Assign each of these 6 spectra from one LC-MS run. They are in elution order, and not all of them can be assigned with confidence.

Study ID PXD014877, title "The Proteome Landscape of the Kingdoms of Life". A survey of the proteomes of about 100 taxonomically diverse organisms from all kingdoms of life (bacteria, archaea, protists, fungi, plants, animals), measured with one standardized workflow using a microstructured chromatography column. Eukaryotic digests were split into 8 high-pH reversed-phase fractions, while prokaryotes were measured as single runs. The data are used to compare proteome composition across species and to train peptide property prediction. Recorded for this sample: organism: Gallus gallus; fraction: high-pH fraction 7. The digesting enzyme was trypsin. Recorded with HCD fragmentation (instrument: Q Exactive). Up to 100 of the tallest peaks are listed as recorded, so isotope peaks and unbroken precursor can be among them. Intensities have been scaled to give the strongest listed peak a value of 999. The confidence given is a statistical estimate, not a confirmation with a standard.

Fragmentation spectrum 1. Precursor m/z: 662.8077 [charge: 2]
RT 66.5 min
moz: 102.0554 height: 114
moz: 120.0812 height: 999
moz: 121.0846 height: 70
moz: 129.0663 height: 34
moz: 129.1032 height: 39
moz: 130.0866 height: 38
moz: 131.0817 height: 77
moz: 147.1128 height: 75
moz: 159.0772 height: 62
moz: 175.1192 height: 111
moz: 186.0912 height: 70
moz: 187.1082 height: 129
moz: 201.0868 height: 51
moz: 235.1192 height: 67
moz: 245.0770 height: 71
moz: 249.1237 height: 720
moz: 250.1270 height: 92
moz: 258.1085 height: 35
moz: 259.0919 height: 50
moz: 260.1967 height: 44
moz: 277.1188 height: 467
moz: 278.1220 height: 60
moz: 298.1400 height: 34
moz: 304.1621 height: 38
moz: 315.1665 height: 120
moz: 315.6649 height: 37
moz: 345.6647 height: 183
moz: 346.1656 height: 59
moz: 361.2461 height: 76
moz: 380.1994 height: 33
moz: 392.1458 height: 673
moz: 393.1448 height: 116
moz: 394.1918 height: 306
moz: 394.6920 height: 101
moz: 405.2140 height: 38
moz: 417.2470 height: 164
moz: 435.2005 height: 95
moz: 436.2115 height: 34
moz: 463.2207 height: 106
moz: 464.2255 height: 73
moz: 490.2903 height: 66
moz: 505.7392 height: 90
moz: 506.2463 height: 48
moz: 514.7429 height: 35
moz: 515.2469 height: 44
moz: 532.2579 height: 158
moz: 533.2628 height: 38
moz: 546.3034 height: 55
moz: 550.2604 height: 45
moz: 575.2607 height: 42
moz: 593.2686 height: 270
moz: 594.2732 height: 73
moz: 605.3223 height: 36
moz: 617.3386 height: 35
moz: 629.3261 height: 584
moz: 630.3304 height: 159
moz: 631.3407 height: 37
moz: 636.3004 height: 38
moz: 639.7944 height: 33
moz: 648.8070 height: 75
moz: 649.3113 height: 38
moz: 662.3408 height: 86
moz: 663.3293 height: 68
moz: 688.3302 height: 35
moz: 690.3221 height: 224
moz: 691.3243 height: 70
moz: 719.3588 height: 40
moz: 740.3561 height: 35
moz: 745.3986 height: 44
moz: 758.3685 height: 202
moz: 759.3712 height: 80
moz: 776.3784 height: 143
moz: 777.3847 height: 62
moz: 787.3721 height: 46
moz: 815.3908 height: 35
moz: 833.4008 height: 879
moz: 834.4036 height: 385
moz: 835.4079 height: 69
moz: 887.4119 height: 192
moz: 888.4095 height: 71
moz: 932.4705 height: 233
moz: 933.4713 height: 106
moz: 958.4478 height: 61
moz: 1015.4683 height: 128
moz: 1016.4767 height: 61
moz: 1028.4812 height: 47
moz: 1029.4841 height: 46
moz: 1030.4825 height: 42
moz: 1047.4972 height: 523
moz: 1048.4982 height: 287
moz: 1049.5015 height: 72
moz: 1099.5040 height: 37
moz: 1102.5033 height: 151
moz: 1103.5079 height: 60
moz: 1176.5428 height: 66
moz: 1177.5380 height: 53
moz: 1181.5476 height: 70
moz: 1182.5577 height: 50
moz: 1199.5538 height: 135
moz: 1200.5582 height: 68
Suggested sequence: FEDVGGNDETLK with an M+1 precursor - 99%
Fragment assignments: imm(F) = 120.08 | y8 = 833.40 | a2 = 249.12 | b3 = 392.15 | y10 = 1047.50 | b2 = 277.12 | y8 isotope = 834.40 | y10 isotope = 1048.50 | y9 = 932.47 | y7-H2O = 758.37 | y7 = 776.38 | imm(E) = 102.06 | y9 isotope = 933.47 | a2 isotope = 250.13 | y7-H2O isotope = 759.37 | y3 = 361.25 | y1 = 147.11 | y10 2nd isotope = 1049.50 | internal ED = 245.08 | imm(F) isotope = 121.08 | y8 2nd isotope = 835.41 | y11 = 1176.54 | y4 = 490.29 | y7 isotope = 777.38 | b2 isotope = 278.12 | y11 isotope = 1177.54 | y2 = 260.20 | y10-H2O++ = 515.25 | y6 = 719.36 | y1-H2O = 129.10 | y1-NH3 = 130.09 | y5 = 605.32 | y8-H2O = 815.39

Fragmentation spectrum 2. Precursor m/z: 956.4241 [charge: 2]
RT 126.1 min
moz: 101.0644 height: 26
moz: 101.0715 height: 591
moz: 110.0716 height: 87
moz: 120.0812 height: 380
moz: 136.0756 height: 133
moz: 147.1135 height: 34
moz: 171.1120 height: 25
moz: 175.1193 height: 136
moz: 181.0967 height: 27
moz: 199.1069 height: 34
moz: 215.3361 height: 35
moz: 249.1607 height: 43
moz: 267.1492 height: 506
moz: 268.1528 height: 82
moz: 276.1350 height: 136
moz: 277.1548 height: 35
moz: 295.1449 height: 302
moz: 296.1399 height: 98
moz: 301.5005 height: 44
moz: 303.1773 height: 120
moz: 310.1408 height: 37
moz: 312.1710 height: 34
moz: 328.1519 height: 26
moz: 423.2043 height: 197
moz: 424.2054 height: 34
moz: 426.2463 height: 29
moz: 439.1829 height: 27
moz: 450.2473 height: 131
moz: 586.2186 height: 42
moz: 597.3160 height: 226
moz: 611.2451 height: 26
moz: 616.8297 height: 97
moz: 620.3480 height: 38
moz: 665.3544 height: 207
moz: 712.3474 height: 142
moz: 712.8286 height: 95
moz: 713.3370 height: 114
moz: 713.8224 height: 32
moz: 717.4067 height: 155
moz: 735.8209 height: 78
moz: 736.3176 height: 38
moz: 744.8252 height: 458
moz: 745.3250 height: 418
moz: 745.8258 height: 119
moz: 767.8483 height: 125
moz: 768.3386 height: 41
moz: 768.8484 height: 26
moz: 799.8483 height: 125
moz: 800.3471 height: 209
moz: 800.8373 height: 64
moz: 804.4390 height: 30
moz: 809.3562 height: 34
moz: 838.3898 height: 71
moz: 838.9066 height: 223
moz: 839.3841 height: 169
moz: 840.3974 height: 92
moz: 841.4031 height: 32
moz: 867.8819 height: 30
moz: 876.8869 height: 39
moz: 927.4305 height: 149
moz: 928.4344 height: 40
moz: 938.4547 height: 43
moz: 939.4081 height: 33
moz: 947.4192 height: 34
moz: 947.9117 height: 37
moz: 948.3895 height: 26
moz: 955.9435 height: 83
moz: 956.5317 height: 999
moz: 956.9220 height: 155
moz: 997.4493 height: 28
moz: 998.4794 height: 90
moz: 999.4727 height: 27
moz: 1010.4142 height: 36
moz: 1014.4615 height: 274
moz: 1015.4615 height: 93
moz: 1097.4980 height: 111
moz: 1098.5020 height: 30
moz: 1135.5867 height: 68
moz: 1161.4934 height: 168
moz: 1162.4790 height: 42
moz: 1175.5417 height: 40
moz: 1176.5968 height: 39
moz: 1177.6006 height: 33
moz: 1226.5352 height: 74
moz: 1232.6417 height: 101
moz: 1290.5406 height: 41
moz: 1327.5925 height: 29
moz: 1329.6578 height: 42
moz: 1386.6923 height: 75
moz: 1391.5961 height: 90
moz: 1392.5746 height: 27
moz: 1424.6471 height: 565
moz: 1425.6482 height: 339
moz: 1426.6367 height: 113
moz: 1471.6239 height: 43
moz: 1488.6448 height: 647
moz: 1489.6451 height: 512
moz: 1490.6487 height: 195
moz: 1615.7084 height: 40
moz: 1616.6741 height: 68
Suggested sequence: FFQPTEM(ox)SSQDFFQR with an M+1 precursor - 99%
Fragment assignments: y12 = 1488.64 | imm(Q) = 101.07 | y12-CH4SO = 1424.65 | y12 isotope = 1489.65 | a2 = 267.15 | y12++ = 744.83 | y12++ isotope = 745.33 | imm(F) = 120.08 | y12-CH4SO isotope = 1425.65 | b2 = 295.14 | y8 = 1014.46 | y4 = 597.32 | y13-NH3++ = 800.35 | b3 = 423.20 | y12 2nd isotope = 1490.65 | y9 = 1161.49 | y7 = 927.43 | y5 = 712.35 | internal FQ = 276.14 | y1 = 175.12 | y3 = 450.25 | y13-H2O++ = 799.85 | y2 = 303.18 | y12++ 2nd isotope = 745.83 | y9-CH4SO = 1097.50 | y12-CH4SO++ = 712.83 | y8 isotope = 1015.46 | y11 = 1391.60 | a2 isotope = 268.15 | y12-H2O++ = 735.82 | y12-NH3 = 1471.62 | y10 = 1290.54 | y7 isotope = 928.43 | y12-H2O++ isotope = 736.32 | internal PTE-H2O = 310.14 | b3 isotope = 424.21 | prec-NH3++ = 947.42 | internal PT = 199.11 | y9-CH4SO isotope = 1098.50 | y11-CH4SO = 1327.59 | y8-NH3 = 997.45 | internal PT-H2O = 181.10 | internal PTE = 328.15 | internal PT-CO = 171.11

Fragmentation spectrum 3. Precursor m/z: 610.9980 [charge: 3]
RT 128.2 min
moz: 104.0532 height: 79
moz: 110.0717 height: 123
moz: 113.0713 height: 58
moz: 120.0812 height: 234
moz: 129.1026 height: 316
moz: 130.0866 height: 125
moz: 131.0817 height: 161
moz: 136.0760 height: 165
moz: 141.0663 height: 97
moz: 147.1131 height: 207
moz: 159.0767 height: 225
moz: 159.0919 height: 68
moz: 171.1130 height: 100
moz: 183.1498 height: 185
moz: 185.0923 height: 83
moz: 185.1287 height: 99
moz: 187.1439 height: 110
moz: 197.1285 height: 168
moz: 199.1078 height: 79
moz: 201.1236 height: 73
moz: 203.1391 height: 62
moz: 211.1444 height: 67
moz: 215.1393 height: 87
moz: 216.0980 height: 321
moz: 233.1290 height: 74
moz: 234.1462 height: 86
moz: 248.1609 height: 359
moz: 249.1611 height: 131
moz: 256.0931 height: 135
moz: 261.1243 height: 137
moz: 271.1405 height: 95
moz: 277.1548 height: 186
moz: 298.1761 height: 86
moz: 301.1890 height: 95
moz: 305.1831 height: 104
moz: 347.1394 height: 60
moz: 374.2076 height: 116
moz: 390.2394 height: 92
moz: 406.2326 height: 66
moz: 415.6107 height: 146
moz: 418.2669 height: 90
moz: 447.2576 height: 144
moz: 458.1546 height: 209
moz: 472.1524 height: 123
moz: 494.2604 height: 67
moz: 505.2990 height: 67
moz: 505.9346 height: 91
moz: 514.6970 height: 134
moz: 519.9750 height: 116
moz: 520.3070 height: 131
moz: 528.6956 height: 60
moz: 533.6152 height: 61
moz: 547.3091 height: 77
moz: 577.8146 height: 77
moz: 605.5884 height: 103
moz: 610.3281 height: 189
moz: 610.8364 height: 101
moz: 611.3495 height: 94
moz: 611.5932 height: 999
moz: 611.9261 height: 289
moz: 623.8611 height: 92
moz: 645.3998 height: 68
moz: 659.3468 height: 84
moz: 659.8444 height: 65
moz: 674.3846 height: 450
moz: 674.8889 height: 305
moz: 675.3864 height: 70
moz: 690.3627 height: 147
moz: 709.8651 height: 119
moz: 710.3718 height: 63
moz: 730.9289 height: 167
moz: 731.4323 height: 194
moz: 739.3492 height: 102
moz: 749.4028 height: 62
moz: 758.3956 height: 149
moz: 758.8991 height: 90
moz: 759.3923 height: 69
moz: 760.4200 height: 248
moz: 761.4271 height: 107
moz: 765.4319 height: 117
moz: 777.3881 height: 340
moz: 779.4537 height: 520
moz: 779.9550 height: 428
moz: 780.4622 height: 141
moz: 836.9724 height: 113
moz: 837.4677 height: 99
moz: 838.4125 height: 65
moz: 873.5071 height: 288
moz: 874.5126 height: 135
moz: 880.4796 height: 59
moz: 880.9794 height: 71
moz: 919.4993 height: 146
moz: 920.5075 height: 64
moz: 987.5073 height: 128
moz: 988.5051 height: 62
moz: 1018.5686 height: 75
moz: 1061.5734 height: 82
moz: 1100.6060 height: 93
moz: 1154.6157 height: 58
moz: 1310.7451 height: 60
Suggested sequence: ASDPITYRPVAIALDTK - 90%
Fragment assignments: y14++ = 779.45 | y12++ = 674.38 | y14++ isotope = 779.96 | y2 = 248.16 | y1-H2O = 129.10 | y12++ isotope = 674.89 | b2 = 159.08 | y1 = 147.11 | y7 = 731.43 | y13++ = 730.93 | imm(Y) = 136.08 | a2 = 131.08 | y14++ 2nd isotope = 780.46 | b3-H2O = 256.09 | y14+++ isotope = 520.31 | y1-NH3 = 130.09 | y14+++ = 519.98 | y15++ = 836.97 | y15++ isotope = 837.47 | b2-H2O = 141.07 | y11++ = 623.86 | y5 = 547.31 | y16++ isotope = 880.98 | y12++ 2nd isotope = 675.39 | y16++ = 880.48

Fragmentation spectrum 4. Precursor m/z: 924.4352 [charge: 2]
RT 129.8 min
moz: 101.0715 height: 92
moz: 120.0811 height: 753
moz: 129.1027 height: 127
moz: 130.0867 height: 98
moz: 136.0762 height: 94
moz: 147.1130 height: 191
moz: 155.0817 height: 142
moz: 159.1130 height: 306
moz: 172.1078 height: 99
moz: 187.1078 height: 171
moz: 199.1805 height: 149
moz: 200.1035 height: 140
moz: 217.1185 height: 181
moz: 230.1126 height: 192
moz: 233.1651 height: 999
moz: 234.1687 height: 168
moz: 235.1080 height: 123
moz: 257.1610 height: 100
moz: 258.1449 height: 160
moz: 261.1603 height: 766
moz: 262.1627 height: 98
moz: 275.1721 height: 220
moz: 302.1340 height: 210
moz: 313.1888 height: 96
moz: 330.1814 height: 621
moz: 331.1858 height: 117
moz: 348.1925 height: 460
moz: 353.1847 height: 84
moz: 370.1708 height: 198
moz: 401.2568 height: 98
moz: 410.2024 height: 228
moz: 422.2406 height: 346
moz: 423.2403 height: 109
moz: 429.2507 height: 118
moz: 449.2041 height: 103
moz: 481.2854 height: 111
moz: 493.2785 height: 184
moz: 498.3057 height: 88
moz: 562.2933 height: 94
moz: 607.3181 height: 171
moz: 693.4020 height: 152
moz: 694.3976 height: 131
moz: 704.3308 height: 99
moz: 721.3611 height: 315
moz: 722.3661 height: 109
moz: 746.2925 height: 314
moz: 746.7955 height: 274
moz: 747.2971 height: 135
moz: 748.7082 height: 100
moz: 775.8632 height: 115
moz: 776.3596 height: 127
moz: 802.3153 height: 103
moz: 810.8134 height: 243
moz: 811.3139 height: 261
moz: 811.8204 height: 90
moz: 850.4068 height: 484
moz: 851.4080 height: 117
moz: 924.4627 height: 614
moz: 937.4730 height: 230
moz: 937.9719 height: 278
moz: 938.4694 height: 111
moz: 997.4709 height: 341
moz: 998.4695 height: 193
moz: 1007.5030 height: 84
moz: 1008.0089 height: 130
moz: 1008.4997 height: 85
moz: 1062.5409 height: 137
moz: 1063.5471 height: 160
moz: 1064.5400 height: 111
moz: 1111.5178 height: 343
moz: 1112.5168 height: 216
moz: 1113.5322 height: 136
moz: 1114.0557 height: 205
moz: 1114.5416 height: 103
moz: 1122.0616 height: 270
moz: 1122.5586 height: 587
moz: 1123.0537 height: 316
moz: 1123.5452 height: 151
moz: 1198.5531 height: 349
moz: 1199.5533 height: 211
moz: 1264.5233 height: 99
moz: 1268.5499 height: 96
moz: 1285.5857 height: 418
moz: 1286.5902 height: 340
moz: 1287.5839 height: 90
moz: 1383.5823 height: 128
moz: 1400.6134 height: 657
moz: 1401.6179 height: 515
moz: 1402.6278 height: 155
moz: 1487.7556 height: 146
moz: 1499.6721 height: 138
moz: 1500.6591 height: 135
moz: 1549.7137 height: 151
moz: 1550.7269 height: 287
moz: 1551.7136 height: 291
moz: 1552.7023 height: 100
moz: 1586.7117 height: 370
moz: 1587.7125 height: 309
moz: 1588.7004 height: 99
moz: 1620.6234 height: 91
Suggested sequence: LFSVDSSNFENNAFQK with an M+1 precursor - 99%
Fragment assignments: a2 = 233.17 | b2 = 261.16 | imm(F) = 120.08 | y12 = 1400.61 | b3-H2O = 330.18 | y12 isotope = 1401.62 | b3 = 348.19 | y11 = 1285.59 | y14 = 1586.71 | y10 = 1198.55 | y3 = 422.24 | y9 = 1111.52 | b9 = 997.47 | y11 isotope = 1286.59 | y6 = 721.36 | y14 isotope = 1587.71 | internal SV-CO = 159.11 | y2 = 275.17 | y9 isotope = 1112.52 | y10 isotope = 1199.55 | internal SVD = 302.13 | b9 isotope = 998.47 | y1 = 147.11 | y4 = 493.28 | internal SV = 187.11 | y5 = 607.32 | a2 isotope = 234.17 | y2-NH3 = 258.14 | y12 2nd isotope = 1402.63 | y13 = 1499.67 | y12-NH3 = 1383.58 | y1-H2O = 129.10 | internal FS = 235.11 | b4-H2O = 429.25 | b3-H2O isotope = 331.19 | y3 isotope = 423.24 | y6 isotope = 722.37 | internal FSVD = 449.20 | y2-H2O = 257.16 | y6-NH3 = 704.33 | y1-NH3 = 130.09 | b2 isotope = 262.16 | y11-NH3 = 1268.55 | b5 = 562.29 | imm(Q) = 101.07 | y11 2nd isotope = 1287.58

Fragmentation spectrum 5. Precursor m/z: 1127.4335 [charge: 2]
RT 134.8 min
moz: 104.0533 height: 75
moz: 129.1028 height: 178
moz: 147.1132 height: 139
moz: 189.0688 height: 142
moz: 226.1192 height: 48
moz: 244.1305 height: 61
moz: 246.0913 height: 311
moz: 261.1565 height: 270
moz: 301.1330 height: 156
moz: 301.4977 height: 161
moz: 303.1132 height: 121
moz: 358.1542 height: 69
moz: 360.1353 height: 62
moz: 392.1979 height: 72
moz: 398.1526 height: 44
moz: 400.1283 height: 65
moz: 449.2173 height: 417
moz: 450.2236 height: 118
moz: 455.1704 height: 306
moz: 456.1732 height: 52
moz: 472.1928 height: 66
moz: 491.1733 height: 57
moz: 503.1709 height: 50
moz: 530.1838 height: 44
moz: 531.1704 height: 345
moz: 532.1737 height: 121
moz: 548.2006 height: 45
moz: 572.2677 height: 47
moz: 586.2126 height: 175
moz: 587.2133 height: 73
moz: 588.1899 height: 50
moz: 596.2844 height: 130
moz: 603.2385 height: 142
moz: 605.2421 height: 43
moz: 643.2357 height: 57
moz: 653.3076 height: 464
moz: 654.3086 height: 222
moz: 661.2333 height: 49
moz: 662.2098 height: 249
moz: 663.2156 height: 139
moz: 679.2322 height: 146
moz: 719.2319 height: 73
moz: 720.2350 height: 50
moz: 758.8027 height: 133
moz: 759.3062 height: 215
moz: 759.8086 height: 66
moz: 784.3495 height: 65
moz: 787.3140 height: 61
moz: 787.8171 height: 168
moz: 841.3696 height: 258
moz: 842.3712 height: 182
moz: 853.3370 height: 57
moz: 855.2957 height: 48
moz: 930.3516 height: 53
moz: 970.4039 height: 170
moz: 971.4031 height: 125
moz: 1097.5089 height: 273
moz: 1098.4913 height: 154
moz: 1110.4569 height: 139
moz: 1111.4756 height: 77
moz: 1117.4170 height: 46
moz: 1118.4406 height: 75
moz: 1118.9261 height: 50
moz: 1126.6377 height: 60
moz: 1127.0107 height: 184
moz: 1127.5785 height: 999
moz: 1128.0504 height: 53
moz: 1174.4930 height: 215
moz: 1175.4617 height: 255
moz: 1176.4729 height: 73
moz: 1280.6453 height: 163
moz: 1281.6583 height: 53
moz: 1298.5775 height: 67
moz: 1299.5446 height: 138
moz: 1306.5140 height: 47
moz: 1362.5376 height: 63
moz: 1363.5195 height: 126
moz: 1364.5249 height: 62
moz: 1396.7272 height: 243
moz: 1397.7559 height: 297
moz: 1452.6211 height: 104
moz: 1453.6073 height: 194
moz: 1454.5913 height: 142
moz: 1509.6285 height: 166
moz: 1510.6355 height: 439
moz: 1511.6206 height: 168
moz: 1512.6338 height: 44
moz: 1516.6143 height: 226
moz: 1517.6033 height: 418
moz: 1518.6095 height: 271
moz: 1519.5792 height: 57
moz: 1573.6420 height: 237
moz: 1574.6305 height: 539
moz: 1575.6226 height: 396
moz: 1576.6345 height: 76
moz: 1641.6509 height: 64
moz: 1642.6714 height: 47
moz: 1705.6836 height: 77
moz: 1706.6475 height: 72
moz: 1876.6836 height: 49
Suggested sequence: GMGMGNMGPGGM(ox)GMEGMGFGMNK with an M+2 precursor - 50%; GMGMGNMGPGGMGM(ox)EGMGFGMNK with an M+2 precursor - 45%
Fragment assignments, taking the likeliest candidate: y6 = 653.31 | y16-CH4SO isotope = 1510.64 | y4 = 449.22 | b6-NH3 = 531.17 | b3 = 246.09 | y2 = 261.16 | y8 = 841.37 | b7-NH3 = 662.21 | y16 = 1573.64 | y15 = 1516.61 | y6 isotope = 654.31 | y15++ isotope = 759.31 | y8 isotope = 842.37 | y1-H2O = 129.10 | y9 = 970.40 | y16++ isotope = 787.82 | y16-CH4SO = 1509.63 | b7 = 679.23 | b2 = 189.07 | y1 = 147.11 | b7-NH3 isotope = 663.22 | y15++ = 758.80 | y5 = 596.28 | y9 isotope = 971.40 | internal MGN = 303.11 | b6-NH3 isotope = 532.17 | y4 isotope = 450.22 | imm(M) = 104.05 | b8-NH3 = 719.23 | y3 = 392.20 | y15++ 2nd isotope = 759.81 | y7 = 784.35 | y13 = 1362.54 | internal GMGN = 360.14 | y16++ = 787.31 | y2-NH3 = 244.13 | b8-NH3 isotope = 720.24 | b7-H2O = 661.23 | prec-H2O++ = 1117.42 | b6 = 548.20 | b6-H2O = 530.18

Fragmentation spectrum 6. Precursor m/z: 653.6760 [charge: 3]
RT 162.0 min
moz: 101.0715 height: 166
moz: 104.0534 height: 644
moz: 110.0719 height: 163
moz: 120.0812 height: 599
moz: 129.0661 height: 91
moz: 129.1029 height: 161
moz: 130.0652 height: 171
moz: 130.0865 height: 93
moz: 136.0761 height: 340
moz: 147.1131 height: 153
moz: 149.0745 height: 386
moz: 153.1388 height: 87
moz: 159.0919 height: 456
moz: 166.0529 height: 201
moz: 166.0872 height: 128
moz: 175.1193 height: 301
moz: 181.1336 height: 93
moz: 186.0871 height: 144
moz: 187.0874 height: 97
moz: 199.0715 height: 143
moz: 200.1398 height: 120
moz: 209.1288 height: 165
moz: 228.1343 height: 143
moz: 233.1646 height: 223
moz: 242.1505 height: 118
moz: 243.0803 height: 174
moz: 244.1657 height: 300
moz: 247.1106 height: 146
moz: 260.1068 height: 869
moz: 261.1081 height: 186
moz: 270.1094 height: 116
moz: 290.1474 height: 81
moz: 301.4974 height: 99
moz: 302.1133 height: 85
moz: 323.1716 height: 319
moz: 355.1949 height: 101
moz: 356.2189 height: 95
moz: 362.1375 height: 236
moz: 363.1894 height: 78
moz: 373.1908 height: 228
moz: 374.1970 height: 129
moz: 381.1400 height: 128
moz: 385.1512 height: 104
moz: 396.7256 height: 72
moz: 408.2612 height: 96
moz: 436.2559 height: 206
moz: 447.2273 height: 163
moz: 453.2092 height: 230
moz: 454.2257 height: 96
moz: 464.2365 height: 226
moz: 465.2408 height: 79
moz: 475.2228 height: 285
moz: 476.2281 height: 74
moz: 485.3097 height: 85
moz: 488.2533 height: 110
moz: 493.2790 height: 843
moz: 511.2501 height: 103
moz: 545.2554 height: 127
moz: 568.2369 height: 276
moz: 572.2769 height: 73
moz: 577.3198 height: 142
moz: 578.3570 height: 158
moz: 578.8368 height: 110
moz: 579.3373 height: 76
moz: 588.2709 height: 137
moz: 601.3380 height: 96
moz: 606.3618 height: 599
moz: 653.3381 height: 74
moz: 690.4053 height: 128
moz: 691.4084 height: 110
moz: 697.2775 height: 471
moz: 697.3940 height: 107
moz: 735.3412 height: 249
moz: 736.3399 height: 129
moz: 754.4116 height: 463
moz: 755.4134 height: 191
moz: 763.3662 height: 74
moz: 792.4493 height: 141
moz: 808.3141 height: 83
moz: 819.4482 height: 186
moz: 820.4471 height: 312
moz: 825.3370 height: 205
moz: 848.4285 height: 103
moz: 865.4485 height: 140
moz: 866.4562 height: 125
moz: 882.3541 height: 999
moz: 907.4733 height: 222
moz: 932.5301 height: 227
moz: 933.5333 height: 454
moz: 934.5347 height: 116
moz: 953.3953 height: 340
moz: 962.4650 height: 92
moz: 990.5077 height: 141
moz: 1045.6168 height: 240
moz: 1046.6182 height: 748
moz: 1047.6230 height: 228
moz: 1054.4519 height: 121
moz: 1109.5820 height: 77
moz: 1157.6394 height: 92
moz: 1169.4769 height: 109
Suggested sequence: VM(ox)DIPYLNLQGPDLQPK with an M+2 precursor - 99%
Fragment assignments: imm(M) = 104.05 | y7 = 754.41 | imm(Y) = 136.08 | y2 = 244.17 | b4 = 475.22 | b6 = 735.34 | b3 = 362.14 | y7 isotope = 755.41 | imm(Q) = 101.07 | a4 = 447.23 | y1-H2O = 129.10 | y1 = 147.11 | b2 = 247.11 | y8-NH3 = 865.45 | b6 isotope = 736.34 | y8-NH3 isotope = 866.46 | y6 = 697.39 | b7 = 848.43 | y3-NH3 = 355.19 | y1-NH3 = 130.09 | b8 = 962.47 | y4 = 485.31 | b4 isotope = 476.23 | b5 = 572.28